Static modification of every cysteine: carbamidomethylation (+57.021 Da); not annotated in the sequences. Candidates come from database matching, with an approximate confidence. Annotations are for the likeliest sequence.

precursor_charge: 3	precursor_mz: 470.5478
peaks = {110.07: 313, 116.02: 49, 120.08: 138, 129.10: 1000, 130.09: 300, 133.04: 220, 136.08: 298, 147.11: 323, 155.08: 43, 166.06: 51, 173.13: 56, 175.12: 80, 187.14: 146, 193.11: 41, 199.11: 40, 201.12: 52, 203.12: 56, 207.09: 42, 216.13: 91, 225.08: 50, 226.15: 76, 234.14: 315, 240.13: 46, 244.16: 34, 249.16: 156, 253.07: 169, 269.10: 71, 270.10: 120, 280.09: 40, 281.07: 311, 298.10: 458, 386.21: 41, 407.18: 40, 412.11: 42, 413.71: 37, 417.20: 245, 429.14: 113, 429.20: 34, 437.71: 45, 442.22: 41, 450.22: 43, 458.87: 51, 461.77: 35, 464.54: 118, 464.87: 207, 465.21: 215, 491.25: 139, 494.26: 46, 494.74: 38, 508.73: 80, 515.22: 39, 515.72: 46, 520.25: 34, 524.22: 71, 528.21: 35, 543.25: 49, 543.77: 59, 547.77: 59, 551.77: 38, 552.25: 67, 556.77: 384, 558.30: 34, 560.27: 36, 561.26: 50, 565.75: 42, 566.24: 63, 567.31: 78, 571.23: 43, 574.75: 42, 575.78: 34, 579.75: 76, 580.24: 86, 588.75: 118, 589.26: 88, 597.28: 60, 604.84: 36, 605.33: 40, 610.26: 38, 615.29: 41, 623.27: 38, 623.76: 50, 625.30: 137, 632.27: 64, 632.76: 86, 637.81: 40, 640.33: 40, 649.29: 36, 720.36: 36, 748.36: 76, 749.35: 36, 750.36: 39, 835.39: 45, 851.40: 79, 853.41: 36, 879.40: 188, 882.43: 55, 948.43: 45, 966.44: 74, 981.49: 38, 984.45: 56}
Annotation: 129.10 -> y(1)-H2O, 298.10 -> b(2), 556.77 -> y(9)^2, 147.11 -> y(1), 234.14 -> y(2), 110.07 -> imm. H, 130.09 -> y(1)-NH3, 417.20 -> y(10)^3, 133.04 -> a(1), 465.21 -> precursor-NH3^3+i, 464.87 -> precursor-NH3^3, 491.25 -> y(8)^2, 120.08 -> imm. F, 625.30 -> y(10)^2, 270.10 -> a(2), 464.54 -> precursor-H2O^3, 588.75 -> b(9)^2, 429.14 -> b(3), 216.13 -> y(2)-H2O, 580.24 -> b(9)-NH3^2, 579.75 -> b(9)-H2O^2, 632.27 -> b(10)^2, 597.28 -> y(5), 547.77 -> y(9)-H2O^2, 882.43 -> y(7), 623.76 -> b(10)-NH3^2, 515.72 -> b(8)-NH3^2, 450.22 -> y(4), 407.18 -> b(6)^2, 280.09 -> b(2)-H2O, 515.22 -> b(8)-H2O^2, 981.49 -> y(8), 528.21 -> b(4)
Top hit: CHMVERFSESK
Certainty: almost certain
Mods: only the fixed ones | Elemental formula: C58H92N18O19S2 | Monoisotopic mass: 1408.6228 Da | Precursor error: -0.8 ppm | Share of listed intensity explained: 57% | Bond coverage: 8 of 10 | Neutral mass: 1408.622 Da | Order taken from the database: E5-R6, S8-E9

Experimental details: Fragmentation mode: HCD. No biological sample was used; the peptides were synthesised.